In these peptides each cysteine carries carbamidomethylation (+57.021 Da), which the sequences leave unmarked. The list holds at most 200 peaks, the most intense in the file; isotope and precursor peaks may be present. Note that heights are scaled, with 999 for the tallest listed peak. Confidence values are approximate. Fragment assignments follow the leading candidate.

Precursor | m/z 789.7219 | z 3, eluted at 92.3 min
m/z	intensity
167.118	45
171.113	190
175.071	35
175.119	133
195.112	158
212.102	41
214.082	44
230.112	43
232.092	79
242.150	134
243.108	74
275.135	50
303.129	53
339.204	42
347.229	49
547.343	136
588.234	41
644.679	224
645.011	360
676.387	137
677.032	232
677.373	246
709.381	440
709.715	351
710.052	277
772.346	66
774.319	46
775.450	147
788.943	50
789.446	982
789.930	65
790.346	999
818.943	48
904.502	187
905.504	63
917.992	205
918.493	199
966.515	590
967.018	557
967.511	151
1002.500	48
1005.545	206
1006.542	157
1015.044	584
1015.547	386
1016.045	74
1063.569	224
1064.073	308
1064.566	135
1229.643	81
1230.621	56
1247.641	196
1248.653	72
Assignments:
  175.071 b2
  214.082 b3-18
  232.092 b3
  275.135 a4
  303.129 b4
  347.229 y3
  547.343 y5
  676.387 y6
  774.319 b9-18
  775.450 y7
  904.502 y8
  905.504 y8 isotope
  1005.545 y9
  1006.542 y9 isotope
  1229.643 y11-18
  1230.621 y11-17
  1247.641 y11
  1248.653 y11 isotope
Best candidate: SSGASSESVQTVNQTEVESLTVK
Assignment confidence: good
Modified residues: none
Molecular formula: C96H163N27O42
Calculated monoisotopic mass: 2366.1449 Da
Cleavages seen: 10 of 22
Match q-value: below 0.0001

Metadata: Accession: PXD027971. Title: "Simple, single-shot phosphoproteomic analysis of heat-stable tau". The study's record names Macaca mulatta and Rattus norvegicus. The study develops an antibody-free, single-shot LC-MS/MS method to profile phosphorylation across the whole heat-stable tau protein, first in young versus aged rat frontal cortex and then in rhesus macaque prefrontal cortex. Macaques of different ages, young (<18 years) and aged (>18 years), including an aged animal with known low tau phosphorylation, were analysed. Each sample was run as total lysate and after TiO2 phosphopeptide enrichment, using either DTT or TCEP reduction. Experimental condition: material: dorsolateral prefrontal cortex; time: 7 years of age; age group: young; extract: heat-stable fraction, total lysate (unenriched). Digest: trypsin. Acquired on Q Exactive.